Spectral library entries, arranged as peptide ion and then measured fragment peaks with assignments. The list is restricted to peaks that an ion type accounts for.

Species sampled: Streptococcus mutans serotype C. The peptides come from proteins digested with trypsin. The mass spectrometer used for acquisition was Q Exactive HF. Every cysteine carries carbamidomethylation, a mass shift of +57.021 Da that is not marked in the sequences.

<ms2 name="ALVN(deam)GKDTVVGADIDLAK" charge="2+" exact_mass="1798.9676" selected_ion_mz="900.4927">
<data>
  <p mz="129.103" y="53" annotation="y_1-H2O"/>
  <p mz="147.113" y="23" annotation="y_1"/>
  <p mz="157.134" y="63" annotation="a_2"/>
  <p mz="185.128" y="100" annotation="b_2"/>
  <p mz="218.150" y="45" annotation="y_2"/>
  <p mz="331.235" y="49" annotation="y_3"/>
  <p mz="559.344" y="47" annotation="y_5"/>
  <p mz="701.376" y="18" annotation="y_14²⁺"/>
  <p mz="758.891" y="24" annotation="y_15²⁺"/>
  <p mz="802.435" y="78" annotation="y_8"/>
  <p mz="808.431" y="24" annotation="y_16²⁺"/>
  <p mz="998.548" y="17" annotation="b_10"/>
  <p mz="1000.569" y="22" annotation="y_10"/>
  <p mz="1101.618" y="20" annotation="y_11"/>
  <p mz="1216.632" y="50" annotation="y_12"/>
  <p mz="1516.766" y="59" annotation="y_15"/>
</data>
</ms2>
Est. probability: 0.99